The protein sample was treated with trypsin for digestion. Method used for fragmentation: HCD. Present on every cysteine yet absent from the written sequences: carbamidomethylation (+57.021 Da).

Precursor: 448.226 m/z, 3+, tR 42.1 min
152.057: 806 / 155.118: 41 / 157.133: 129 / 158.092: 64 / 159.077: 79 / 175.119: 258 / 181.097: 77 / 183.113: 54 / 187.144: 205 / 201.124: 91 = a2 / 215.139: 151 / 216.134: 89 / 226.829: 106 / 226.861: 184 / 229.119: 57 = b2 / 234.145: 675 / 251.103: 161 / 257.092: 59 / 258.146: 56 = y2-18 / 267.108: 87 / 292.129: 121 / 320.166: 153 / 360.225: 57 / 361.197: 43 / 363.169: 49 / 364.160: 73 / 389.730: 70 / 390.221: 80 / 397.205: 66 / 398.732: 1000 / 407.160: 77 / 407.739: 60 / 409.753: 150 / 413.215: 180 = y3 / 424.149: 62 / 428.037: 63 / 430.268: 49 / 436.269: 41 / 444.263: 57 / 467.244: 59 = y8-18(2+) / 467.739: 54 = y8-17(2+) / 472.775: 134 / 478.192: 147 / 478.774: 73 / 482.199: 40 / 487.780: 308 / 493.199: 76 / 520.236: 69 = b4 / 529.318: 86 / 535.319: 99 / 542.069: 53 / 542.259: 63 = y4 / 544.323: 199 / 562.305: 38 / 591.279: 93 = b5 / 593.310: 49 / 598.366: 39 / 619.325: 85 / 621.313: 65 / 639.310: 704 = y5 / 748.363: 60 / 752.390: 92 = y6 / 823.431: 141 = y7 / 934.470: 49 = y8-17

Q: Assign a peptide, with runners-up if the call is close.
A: IDYQALPEHEK, high

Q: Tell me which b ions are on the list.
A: b2, b4 and b5.

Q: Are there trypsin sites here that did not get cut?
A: There are none.

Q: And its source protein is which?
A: Ribonucleoside-diphosphate reductase 1 subunit beta (nrdB, P69925), residues 61 to 71.